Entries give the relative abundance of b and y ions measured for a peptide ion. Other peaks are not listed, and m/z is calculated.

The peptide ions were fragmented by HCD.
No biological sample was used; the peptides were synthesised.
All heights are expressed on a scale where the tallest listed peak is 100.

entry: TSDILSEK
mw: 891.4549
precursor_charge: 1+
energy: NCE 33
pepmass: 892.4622
mass: [147.113,189.087,276.155,304.114,363.187,417.198,476.271,530.282,589.356,617.314,704.383]
height: [20,9,14,100,91,69,57,13,23,7,8]
assignment: ["y1","b2","y2","b3","y3","b4","y4","b5","y5","b6","y6"]

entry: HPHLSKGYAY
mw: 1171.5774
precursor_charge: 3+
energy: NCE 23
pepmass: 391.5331
mass: [182.081,186.593,235.119,243.135,253.118,286.651,350.698,372.178,379.209,401.211,460.741,469.740,485.262,496.259,518.267,572.294,601.298,688.330,700.389,757.410,801.414]
height: [100,8,39,6,15,2,2,25,4,8,17,12,5,95,38,4,5,28,2,9,7]
assignment: ["y1","b3^2","b2","b4^2","y2","b5^2","b6^2","b3","b7^2","y7^2","b8^2","y8^2","b4","b9^2","y9^2","b5","y5","y6","b6","b7","y7"]

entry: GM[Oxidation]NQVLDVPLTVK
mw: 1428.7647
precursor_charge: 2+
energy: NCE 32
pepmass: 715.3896
mass: [147.113,205.064,246.181,319.107,347.229,447.166,460.313,492.310,546.234,557.366,656.434,659.318,771.461,774.345,873.413,884.545,983.614,1111.672,1225.715]
height: [10,29,8,13,20,17,3,2,10,100,34,2,36,2,2,79,38,5,8]
assignment: ["y1","b2","y2","b3","y3","b4","y4","y9^2","b5","y5","y6","b6","y7","b7","b8","y8","y9","y10","y11"]

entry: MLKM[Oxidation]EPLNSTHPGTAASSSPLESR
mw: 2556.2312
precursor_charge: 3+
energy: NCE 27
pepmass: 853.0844
mass: [245.132,262.151,373.227,520.262,601.330,630.315,649.305,649.815,688.362,698.844,775.394,792.884,812.895,848.413,849.906,862.427,906.448,933.464,954.974,1004.501,1019.495,1093.013,1105.548,1148.551,1157.061,1161.564,1162.570,1213.603,1259.623,1298.623]
height: [11,17,17,11,6,50,28,28,11,11,11,6,6,11,11,22,11,22,94,11,33,61,11,6,11,6,17,6,100,17]
assignment: ["b2","y2","b3","b4","y5","y13^2","b5","b11^2","y6","y14^2","y7","y16^2","b15^2","b16^2","y17^2","y8","y18^2","y9","y19^2","y10","y20^2","y21^2","y11","b22^2","y22^2","b10","y12","y23^2","y13","b11"]